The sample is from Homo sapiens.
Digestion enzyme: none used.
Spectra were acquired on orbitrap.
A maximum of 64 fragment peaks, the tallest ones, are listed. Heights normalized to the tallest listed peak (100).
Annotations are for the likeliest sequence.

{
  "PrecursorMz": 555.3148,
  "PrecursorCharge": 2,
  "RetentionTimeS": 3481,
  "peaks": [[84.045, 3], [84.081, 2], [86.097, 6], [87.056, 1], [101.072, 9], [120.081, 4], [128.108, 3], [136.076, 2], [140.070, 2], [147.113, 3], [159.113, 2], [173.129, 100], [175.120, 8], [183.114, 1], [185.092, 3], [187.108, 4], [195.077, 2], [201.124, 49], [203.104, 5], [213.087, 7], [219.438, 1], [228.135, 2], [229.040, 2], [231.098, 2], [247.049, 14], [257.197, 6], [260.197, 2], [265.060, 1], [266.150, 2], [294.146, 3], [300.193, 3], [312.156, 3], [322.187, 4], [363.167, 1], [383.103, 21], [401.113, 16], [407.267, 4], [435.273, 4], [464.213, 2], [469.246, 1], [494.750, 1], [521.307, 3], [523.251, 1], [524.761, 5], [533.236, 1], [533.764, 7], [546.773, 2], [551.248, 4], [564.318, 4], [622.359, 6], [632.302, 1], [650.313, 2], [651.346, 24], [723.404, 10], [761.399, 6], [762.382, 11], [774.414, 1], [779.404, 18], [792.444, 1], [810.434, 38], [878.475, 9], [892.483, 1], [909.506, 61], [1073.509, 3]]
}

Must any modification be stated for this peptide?
No, there is none to report.

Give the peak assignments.
- y1 +K, 147.113
- y2 +I, 260.197
- y3 +F, 407.267
- y4 +N, 521.307
- y5 +T, 622.359
- y6 +T, 723.404
- y7 +S, 810.434
- y8 +V, 909.506
- b2 +TV, 201.124
- b3 +V, 300.193
- y8-NH3, 892.483
- b2-H2O, 183.114
- a2, 173.129
- internal-VS-CO, 159.113
- internal-TT-H2O, 185.092
- internal-VS, 187.108
- internal-TT, 203.104
- internal-TNF, 363.167
- internal-TTNF, 464.213
- imm K-NH3, 84.081
- imm L/I, 86.097
- imm N, 87.056
- imm F, 120.081

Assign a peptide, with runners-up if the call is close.
TVVSTTNFIK [99%]